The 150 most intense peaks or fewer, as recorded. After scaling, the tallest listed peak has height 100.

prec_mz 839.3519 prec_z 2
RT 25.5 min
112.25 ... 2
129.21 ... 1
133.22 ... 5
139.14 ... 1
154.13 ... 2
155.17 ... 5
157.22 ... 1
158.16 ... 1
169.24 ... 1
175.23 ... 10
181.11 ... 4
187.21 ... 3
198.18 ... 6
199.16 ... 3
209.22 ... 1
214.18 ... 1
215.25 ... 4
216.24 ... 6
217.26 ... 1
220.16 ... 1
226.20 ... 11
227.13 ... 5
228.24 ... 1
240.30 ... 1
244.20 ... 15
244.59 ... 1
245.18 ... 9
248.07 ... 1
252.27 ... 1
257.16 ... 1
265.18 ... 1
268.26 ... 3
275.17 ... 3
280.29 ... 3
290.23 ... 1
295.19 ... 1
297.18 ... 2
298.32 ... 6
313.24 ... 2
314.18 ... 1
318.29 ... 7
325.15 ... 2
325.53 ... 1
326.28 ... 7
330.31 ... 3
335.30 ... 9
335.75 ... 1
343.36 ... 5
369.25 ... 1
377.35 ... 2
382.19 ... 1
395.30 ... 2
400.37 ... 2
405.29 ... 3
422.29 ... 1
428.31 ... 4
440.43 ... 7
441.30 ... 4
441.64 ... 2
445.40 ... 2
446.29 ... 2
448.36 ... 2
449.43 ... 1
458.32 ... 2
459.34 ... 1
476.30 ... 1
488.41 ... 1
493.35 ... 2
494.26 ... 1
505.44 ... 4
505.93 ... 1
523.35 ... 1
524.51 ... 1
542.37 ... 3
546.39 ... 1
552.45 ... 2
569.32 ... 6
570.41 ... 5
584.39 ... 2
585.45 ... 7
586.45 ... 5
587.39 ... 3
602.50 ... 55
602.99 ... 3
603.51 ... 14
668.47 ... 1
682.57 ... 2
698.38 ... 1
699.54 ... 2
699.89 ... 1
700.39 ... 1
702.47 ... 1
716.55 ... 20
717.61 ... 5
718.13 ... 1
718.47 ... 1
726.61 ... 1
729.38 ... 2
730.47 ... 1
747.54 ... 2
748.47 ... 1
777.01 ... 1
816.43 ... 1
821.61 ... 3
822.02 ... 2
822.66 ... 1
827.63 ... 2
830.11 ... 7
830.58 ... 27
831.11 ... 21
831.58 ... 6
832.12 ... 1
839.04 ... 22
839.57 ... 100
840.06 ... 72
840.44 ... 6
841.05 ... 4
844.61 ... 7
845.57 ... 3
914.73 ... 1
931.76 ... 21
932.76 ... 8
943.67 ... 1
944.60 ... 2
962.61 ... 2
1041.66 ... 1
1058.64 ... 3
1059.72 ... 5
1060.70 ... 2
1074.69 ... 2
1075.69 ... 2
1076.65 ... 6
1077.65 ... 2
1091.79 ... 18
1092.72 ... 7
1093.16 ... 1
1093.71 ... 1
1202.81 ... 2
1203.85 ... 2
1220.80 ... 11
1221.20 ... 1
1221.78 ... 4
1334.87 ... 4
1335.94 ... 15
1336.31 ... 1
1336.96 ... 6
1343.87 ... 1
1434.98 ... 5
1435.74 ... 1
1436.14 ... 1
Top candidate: QDVN[Deamidated]EC[Carbamidomethyl]SQNPGLC[Carbamidomethyl]R
Confidence: 99%
Theoretical neutral mass: 1676.6883 Da; Error: +0.6 ppm; Explained intensity: 41%; Protein: Neurogenic locus notch homolog protein 1 (Notch1, Q01705); Position in protein: 177-190; Taxon: Mus musculus; Observed mass: 1676.689 Da
Labelled peaks:
175.23 → y1+
216.24 → a2+
226.20 → b2-H2O+
244.20 → b2+
318.29 → y2-NH3+
326.28 → b3-NH3+
335.30 → y2+
343.36 → b3+
440.43 → b4-H2O+
448.36 → y3+
458.32 → b4+
488.41 → y4-NH3+
505.44 → y4+
569.32 → b5-H2O+
585.45 → y5-NH3+
602.50 → y5+
699.54 → y6-NH3+
716.55 → y6+
717.61 → y6+ iso1
729.38 → b6-H2O+
747.54 → b6+
816.43 → b7-H2O+
827.63 → y7-NH3+
830.58 → precursor-H2O++
844.61 → y7+
845.57 → y7+ iso1
931.76 → y8+
932.76 → y8+ iso1
944.60 → b8-H2O+
962.61 → b8+
1058.64 → b9-H2O+
1074.69 → y9-NH3+
1076.65 → b9+
1077.65 → b9+ iso1
1091.79 → y9+
1092.72 → y9+ iso1
1220.80 → y10+
1335.94 → y11+
1343.87 → b12+
1434.98 → y12+

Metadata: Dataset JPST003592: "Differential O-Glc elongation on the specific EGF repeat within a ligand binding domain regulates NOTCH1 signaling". The study covers Homo sapiens and Mus musculus. Enzymatic digestion was performed using trypsin. Setup: Orbitrap Fusion, HCD. Fragment m/z values are accurate only to about 0.5.